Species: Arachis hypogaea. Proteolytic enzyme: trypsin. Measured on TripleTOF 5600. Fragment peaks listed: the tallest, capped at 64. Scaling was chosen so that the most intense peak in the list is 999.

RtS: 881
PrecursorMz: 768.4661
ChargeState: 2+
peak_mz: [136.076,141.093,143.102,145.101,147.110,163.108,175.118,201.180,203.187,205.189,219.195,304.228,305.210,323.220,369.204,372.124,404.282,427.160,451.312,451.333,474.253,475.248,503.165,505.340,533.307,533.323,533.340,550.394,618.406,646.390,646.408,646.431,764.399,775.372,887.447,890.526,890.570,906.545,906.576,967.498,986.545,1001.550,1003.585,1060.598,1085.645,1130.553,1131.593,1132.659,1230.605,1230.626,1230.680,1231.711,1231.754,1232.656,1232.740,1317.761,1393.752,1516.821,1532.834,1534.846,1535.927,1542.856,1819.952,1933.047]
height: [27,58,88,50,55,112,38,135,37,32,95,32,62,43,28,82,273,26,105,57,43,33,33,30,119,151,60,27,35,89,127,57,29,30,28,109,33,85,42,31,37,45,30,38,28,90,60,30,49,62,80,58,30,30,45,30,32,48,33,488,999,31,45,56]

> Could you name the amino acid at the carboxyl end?
Lysine, written K.

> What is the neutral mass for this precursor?
1534.918 Da, obtained as 2 × (m/z − 1.00728).

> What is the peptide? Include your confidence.
1. [iTRAQ8plex]-VELPENVK[iTRAQ8plex], probability 98%

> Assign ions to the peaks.
parent+	1535.927
b1+	404.282
b2+	533.323
b3+	646.408
y5+	890.526
y1+	451.312
b6+	986.545
a3+	618.406
y7+	1132.659
y2+	550.394

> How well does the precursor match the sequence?
The theoretical value, m/z 768.4663, yields a relative error of -0.2 ppm.

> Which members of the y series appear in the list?
y1, y2, y5 and y7.